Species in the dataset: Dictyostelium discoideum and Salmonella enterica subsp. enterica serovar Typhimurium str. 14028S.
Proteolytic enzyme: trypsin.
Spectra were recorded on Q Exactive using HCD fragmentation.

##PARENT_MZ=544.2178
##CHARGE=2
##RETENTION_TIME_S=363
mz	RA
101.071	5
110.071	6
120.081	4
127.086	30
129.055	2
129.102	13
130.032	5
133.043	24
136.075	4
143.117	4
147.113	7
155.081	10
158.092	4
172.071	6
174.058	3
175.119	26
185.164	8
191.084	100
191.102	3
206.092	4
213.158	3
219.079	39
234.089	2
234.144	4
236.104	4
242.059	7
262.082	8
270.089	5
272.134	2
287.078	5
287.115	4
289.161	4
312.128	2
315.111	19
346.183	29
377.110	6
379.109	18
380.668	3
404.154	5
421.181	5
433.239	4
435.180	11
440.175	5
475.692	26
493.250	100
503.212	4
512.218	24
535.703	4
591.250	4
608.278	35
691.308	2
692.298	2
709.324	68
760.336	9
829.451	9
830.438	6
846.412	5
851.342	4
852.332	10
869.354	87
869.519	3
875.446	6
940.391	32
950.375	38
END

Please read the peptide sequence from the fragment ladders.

Precursor m/z = 544.2178, charge = 2+, neutral mass = 1086.421 Da.

y series from the C-terminal end, starting value H2O + H+ (19.018):
y1 175.119: +156.101 = R
y2 289.161: +114.042 = N
y3 346.183: +57.022 = G
y4 493.250: +147.067 = F
y5 608.278: +115.028 = D
y6 709.324: +101.046 = T
y7 869.354: +160.030 = C(+57.02)
y8 940.391: +71.037 = A
From the end of the y ladder to the whole peptide (MH+): 147.04 = M(+15.99)

b series from the N-terminal end, starting value H+ (1.007):
b2 219.079: +218.072 = a gap, perhaps A + M(+15.99), or M + S
b3 379.109: +160.030 = C(+57.02)

M[Oxidation]AC[Carbamidomethyl]TDFGNR matches; calculated mass 1086.422 Da.

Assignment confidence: near certain
Peak identities: [(493.25, "y4"), (191.08, "a2"), (869.35, "y7"), (709.32, "y6"), (219.08, "b2"), (608.28, "y5"), (940.39, "y8"), (346.18, "y3"), (175.12, "y1"), (133.04, "imm C(cam)"), (512.22, "precursor-CH4SO²⁺"), (315.11, "b3-CH4SO"), (379.11, "b3"), (435.18, "y7²⁺"), (155.08, "b2-CH4SO"), (852.33, "y7-NH3"), (262.08, "int C[Carbamidomethyl]T"), (377.11, "int C[Carbamidomethyl]TD"), (172.07, "int GN"), (535.70, "precursor-NH3²⁺"), (289.16, "y2"), (120.08, "imm F"), (591.25, "y5-NH3"), (851.34, "y7-H2O"), (158.09, "y1-NH3"), (234.09, "int C[Carbamidomethyl]T-CO"), (692.30, "y6-NH3"), (272.13, "y2-NH3"), (691.31, "y6-H2O")]